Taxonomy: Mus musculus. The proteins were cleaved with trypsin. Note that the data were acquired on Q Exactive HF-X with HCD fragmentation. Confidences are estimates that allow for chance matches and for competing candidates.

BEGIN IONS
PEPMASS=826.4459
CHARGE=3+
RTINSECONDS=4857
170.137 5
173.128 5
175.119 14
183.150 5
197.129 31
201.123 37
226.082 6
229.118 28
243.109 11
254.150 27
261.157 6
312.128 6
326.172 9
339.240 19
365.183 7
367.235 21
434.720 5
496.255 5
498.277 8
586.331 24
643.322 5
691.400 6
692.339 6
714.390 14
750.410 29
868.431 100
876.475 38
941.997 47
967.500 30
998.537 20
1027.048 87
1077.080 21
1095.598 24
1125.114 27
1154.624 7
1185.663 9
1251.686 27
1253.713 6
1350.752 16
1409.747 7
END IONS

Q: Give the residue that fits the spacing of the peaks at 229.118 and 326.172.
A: The difference is 97.054, which corresponds to proline (P), residue mass 97.053.

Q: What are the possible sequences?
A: VEPVGLMTGSGVVGVKVPQFSFSR (confidence 99%)

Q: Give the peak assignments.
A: 868.431 -> y7, 1027.048 -> y20^2, 941.997 -> y18^2, 876.475 -> y17^2, 201.123 -> a2, 197.129 -> internal PV, 967.500 -> y8, 750.410 -> y22^3, 229.118 -> b2, 1251.686 -> y11, 254.150 -> internal PVG, 1125.114 -> y22^2, 1095.598 -> y9, 367.235 -> internal PVGL, 998.537 -> y19^2, 1350.752 -> y12, 175.119 -> y1, 326.172 -> b3, 498.277 -> internal PVGLM, 496.255 -> y4, 434.720 -> y7^2, 643.322 -> y5